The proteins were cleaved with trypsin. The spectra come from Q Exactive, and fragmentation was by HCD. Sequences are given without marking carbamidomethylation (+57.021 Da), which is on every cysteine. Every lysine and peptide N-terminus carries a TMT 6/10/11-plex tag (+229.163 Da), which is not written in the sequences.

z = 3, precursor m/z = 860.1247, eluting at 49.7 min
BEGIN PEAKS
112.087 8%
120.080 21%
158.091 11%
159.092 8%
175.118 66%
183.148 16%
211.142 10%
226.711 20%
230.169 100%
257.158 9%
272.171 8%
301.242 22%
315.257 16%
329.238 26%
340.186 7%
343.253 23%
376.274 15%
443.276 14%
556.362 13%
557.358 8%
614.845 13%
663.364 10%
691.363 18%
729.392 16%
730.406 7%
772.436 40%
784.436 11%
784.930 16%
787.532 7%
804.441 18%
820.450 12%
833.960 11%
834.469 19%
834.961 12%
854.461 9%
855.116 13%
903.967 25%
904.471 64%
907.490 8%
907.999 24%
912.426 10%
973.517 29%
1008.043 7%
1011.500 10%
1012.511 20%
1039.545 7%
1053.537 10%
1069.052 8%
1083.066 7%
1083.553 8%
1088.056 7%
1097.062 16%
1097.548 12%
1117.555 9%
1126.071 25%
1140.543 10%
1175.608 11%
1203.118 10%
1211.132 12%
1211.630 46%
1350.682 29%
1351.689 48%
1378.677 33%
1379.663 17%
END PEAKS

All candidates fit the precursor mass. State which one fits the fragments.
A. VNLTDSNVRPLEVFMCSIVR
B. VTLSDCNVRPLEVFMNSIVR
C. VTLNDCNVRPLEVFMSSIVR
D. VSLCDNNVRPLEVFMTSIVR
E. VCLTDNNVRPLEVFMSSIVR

Answer: A

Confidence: near certain, 99%
Peaks accounted for:
  175.12 y1
  912.43 y7
  1011.50 y8
  1140.54 y9
  1350.68 y11
  903.97 y15^2+
  329.24 b1
  443.28 b2
  556.36 b3
  772.44 b5
  973.52 b7
  614.85 b9^2+
  663.36 b10^2+
  784.44 b12^2+
  833.96 b13^2+
  907.49 b14^2+
  158.09 y1-NH3
  257.16 y2-NH3
  1211.63 b9-NH3
  1088.06 b17-NH3^2+
  301.24 a1
  854.46 p-NH3^3+
  340.19 int(PLE)
  112.09 imm R-NH3
  120.08 imm F
  230.17 intact tag
  557.36 b3 iso1
  784.93 b12^2+ iso1
  834.47 b13^2+ iso1
  834.96 b13^2+ iso2